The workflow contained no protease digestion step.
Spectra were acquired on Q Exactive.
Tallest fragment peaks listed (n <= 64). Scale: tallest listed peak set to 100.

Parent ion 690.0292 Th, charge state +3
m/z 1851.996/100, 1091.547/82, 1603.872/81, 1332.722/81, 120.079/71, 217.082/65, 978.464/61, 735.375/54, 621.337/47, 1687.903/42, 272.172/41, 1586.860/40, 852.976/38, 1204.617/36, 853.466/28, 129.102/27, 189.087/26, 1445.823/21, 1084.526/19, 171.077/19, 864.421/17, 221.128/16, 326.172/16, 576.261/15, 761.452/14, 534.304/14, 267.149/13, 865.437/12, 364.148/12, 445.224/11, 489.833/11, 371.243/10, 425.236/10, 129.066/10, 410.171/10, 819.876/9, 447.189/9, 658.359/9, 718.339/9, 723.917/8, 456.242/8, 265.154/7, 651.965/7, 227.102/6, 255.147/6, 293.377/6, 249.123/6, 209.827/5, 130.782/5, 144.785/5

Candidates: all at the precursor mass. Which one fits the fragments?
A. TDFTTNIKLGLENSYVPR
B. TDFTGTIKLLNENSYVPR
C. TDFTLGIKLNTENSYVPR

The answer is TDFTGTIKLLNENSYVPR, option B. The b and y ions that match come to 11 for A, 16 for B and 11 for C.

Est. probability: 99%
Identified fragments:
120.079 → imm. F
189.087 → a2+
217.082 → b2+
221.128 → internal FT-CO
249.123 → internal FT
255.147 → y2-NH3+
272.172 → y2+
364.148 → b3+
371.243 → y3+
447.189 → b4-H2O+
534.304 → y4+
621.337 → y5+
658.359 → b12-H2O++
718.339 → b7-H2O+
735.375 → y6+
852.976 → y15++
864.421 → y7+
978.464 → y8+
1091.547 → y9+
1204.617 → y10+
1332.722 → y11+
1445.823 → y12+
1586.860 → y14-NH3+
1603.872 → y14+
1687.903 → y15-NH3+
1851.996 → y16+